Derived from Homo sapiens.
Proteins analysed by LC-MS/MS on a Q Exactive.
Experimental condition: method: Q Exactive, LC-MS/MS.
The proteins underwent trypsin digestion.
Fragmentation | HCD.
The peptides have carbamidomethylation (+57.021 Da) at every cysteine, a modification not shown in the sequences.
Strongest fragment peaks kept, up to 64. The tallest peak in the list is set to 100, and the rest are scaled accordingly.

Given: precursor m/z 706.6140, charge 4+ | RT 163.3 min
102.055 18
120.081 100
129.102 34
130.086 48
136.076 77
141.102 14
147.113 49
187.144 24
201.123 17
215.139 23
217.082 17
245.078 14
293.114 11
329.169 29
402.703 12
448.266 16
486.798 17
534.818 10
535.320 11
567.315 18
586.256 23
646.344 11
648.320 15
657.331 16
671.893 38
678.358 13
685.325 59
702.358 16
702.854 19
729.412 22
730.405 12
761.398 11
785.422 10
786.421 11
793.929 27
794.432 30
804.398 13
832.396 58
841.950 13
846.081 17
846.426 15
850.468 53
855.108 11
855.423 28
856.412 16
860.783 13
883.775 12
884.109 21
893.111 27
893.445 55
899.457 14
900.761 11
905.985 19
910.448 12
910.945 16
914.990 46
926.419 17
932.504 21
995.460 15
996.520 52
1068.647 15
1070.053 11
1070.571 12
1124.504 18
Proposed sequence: DEARNVFYELEDVRDIQDRSIIK
Reliability: firm, 99%
Chemical formula: C122H195N35O42
Theoretical neutral mass: 2822.4199 Da
Cleavages seen: 13 of 22
Protein's organism: Homo sapiens
Observed mass: 2822.427 Da
Explained peaks:
102.055 imm E
120.081 imm F
129.102 y1-H2O
130.086 y1-NH3
136.076 imm Y
147.113 y1
187.144 y3++
201.123 int SI
217.082 a2
245.078 b2
293.114 int YE
448.266 y11+++
486.798 y8++
567.315 y14+++
586.256 b5
657.331 a6
671.893 y11++
685.325 b6
702.358 precursor-NH3++++
729.412 y12++
785.422 y13-NH3++
793.929 y13++
794.432 y13++ iso1
804.398 a7
832.396 b7
841.950 y14-NH3++
850.468 y14++
855.423 b21+++
893.111 b22+++
893.445 b22+++ iso1
905.985 y15-H2O++
914.990 y15++
926.419 b15++
995.460 b8
996.520 y16++
1070.053 y17++
1070.571 y9-NH3
1124.504 b9